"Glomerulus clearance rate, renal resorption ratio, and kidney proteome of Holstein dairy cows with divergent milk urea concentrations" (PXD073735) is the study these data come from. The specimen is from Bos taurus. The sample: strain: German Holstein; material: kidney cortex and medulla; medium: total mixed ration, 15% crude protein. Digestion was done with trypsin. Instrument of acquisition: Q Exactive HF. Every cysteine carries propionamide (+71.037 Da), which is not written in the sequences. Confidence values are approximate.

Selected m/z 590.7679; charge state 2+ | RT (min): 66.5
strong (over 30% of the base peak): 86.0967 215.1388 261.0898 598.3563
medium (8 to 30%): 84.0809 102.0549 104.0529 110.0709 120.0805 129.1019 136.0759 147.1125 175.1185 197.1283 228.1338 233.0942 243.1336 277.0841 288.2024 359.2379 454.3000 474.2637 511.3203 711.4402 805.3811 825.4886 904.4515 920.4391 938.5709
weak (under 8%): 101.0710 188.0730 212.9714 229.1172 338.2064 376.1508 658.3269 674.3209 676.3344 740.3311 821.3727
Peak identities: Imm-L/I 86.0967; Imm-E 102.0549; Imm-M 104.0529; y1 175.1185; a2 233.0942; b2 261.0898; y2 288.2024; y3 359.2379; y4 474.2637; y5-H2O 674.3209; y6 821.3727; y7 920.4391
Match: MEVEW[+31.9898]DALR
How sure: 90%
Other contenders: none
Monoisotopic mass: 1179.5230 Da | Mass error: -1.5 ppm | Share of listed intensity explained: 40% | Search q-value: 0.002 | Neutral mass: 1179.521 Da | Residues the ladder does not order: M1-E2, E4-W5